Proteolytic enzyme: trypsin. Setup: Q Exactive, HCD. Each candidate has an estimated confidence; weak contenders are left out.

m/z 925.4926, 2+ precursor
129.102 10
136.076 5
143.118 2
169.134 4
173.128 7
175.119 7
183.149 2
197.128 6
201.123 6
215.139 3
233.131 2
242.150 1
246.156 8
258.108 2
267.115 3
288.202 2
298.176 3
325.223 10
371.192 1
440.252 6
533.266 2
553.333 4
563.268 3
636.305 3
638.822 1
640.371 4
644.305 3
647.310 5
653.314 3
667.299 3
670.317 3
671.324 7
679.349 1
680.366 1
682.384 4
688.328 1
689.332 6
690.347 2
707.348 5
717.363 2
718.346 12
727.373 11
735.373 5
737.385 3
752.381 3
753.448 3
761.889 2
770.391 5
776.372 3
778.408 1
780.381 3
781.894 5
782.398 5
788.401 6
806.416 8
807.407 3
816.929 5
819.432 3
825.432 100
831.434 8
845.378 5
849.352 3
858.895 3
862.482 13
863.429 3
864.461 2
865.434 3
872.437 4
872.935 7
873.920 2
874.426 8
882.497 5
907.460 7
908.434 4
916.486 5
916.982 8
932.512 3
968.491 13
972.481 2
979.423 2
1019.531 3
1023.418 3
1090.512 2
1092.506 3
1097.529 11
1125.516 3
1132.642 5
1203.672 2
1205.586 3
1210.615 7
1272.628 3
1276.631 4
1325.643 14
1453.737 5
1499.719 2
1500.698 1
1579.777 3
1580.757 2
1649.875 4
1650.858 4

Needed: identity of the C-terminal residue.
R = arginine.

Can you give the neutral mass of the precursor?
Neutral mass: 1848.971 Da; formula: (m/z − 1.00728) × 2.

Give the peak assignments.
internal PV-28: 169.13
a2: 173.13
y1: 175.12
internal PV: 197.13
b2: 201.12
y2: 246.16
internal GEA: 258.11
b3: 298.18
internal PVK: 325.22
internal PVKD: 440.25
y5: 533.27
internal PVKDI: 553.33
b6: 640.37
y6: 647.31
y7: 718.35
y13^2+: 727.37
b7: 753.45
y15^2+: 825.43
y8: 831.43
b8: 882.50
precursor-18^2+: 916.49
precursor-17^2+: 916.98
y9: 968.49
y10: 1097.53
b10: 1132.64
b11: 1203.67
y11: 1210.62
y12: 1325.64
y13: 1453.74

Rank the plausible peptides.
SIPVKDIEHLANTGEAR
ID confidence: 99%

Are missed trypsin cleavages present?
Total missed: 1 (after K5).

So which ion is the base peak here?
Identity of m/z 825.432: y15^2+ - the last 15 residues (PVKDIEHLANTGEAR), charge 2+.

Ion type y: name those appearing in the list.
y1, y2, y5, y6, y7, y8, y9, y10, y11, y12, y13 and y15.

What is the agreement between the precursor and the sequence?
The deviation from the calculated m/z of 925.4920 is +0.7 ppm.